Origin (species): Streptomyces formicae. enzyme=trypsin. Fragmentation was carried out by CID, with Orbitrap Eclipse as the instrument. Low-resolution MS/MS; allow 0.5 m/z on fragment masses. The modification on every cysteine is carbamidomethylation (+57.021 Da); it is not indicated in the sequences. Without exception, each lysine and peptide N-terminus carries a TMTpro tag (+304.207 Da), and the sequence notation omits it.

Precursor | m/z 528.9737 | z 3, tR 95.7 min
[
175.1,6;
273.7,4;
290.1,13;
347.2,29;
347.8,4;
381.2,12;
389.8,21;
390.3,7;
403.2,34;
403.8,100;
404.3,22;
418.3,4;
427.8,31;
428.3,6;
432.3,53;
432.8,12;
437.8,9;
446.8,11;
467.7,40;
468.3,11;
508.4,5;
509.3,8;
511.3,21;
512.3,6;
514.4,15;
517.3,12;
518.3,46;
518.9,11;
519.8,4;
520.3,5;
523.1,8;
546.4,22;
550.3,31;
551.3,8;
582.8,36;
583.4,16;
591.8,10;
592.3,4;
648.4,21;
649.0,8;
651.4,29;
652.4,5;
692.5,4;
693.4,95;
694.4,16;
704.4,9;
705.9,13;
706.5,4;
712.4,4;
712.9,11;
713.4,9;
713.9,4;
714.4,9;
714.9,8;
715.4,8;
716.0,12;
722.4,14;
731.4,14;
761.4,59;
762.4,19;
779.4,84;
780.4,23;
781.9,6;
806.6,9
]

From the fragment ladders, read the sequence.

Charge 3+ and m/z 528.9737 put the neutral mass of the precursor at 1583.899 Da.

y series, reading in from the C-terminus, initial value water plus a proton (19.018):
y1 175.1: +156.1 = R
y2 290.1: +115.0 = D
y3 403.2: +113.1 = L/I
y4 550.3: +147.1 = F
y5 651.4: +101.1 = T
y6 722.4: +71.0 = A
y7 779.4: +57.0 = G
Going from the last y ion to the whole peptide (MH+): 805.5 = a gap, not read here

Here is the b series, read from the N-terminus and starting from a proton (1.007):
b1 418.3: +417.3 = L/I with the terminal +304.21
b2 546.4: +128.1 = Q
b3 693.4: +147.0 = F
b4 806.6: +113.2 = L/I

Calculated mass 1583.900 Da; matched peptide IQFIGATFLDR. The mass differences alone cannot distinguish L from I.

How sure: 99%
Fragment ions: 403.8 (b4^2), 693.4 (b3), 779.4 (y7), 432.3 (b5^2), 518.3 (b7^2 or a2), 467.7 (b6^2), 582.8 (b8-18^2), 403.2 (y3), 550.3 (y4), 651.4 (y5), 780.4 (y7 M+1), 546.4 (b2), 648.4 (b9^2), 694.4 (b3 M+1), 722.4 (y6), 290.1 (y2), 705.9 (b10^2), 446.8 (y8^2), 591.8 (b8^2), 704.4 (y6-18), 806.6 (b4), 551.3 (y4 M+1), 509.3 (b7-18^2), 175.1 (y1), 652.4 (y5 M+1), 520.3 (y9^2), 418.3 (b1)